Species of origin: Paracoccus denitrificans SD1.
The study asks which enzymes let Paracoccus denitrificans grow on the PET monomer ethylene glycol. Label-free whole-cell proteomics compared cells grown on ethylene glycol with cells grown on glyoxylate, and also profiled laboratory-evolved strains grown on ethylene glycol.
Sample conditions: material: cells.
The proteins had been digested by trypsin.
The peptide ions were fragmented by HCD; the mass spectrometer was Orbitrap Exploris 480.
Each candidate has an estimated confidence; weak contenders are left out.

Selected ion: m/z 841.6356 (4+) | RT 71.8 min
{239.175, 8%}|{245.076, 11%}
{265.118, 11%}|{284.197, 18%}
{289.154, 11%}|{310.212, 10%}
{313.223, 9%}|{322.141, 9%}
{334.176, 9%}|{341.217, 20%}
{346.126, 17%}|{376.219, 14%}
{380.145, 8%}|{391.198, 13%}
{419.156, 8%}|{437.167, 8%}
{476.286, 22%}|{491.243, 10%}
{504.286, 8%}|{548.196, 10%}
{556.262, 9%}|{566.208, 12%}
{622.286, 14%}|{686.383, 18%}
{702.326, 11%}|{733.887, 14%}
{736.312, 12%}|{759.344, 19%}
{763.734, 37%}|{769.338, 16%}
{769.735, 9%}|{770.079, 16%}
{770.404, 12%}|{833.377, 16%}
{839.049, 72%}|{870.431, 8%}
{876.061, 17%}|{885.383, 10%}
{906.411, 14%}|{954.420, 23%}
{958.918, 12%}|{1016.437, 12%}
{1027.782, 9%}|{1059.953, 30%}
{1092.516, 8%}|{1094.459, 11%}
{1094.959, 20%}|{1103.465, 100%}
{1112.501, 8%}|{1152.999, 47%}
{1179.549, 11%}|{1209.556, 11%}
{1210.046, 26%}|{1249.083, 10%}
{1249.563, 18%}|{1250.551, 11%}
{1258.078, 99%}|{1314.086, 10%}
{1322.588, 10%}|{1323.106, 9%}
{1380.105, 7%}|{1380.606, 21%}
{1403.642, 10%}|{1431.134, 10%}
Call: GILGYTDEPLVSSDFNHDSHSSVFHMDQTK
Confidence: near certain
Other possibilities: none close
PTMs: none
Formula: C146H215N39O51S
Monoisotopic mass: 3362.5150 Da
Intensity explained: 68%
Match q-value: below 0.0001
Protein's organism: Paracoccus denitrificans
Neutral mass: 3362.513 Da
Peak labels: 1103.465 y_19^2; 1258.078 y_22^2; 839.049 y_22^3; 1152.999 y_20^2; 1059.953 y_18^2; 476.286 a_5; 1380.606 y_24^2 13C; 1094.959 y_19-NH3^2; 341.217 b_4; 759.344 y_6; 284.197 b_3; 1249.563 y_22-NH3^2; 346.126 TDE internal; 906.411 y_7; 622.286 y_5; 376.219 y_3; 958.918 y_16^2; 1016.437 y_17^2; 702.326 y_12^2; 1094.459 y_19-H2O^2; 265.118 YT internal; 245.076 DE internal; 1209.556 y_21^2; 1179.549 y_10; 310.212 PLV internal; 1314.086 y_23-NH3^2; 885.383 y_15^2; 1322.588 y_23^2; 491.243 y_4; 1403.642 y_12; 322.141 GYT internal; 313.223 a_4; 334.176 LGY internal; 504.286 b_5; 437.167 GYTD internal; 1092.516 y_9; 380.145 YTD internal; 1380.105 y_24^2